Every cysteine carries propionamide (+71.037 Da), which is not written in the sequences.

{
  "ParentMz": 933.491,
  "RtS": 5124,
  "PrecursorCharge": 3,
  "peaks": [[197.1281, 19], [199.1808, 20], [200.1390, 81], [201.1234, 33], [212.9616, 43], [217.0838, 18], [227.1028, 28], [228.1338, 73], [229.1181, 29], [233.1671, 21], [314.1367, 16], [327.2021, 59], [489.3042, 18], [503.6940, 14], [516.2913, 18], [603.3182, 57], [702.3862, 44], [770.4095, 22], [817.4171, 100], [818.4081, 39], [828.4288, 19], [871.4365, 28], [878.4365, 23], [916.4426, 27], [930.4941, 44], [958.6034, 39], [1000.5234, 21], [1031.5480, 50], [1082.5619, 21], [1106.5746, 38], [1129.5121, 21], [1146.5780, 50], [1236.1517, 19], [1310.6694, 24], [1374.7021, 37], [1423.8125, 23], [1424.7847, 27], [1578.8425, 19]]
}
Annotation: -
Rank 1: not identified

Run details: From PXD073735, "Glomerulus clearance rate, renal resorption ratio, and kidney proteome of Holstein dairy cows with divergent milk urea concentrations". The analysed material came from Bos taurus. Peptides were generated by digestion with trypsin. Tandem mass spectra were obtained on Q Exactive HF.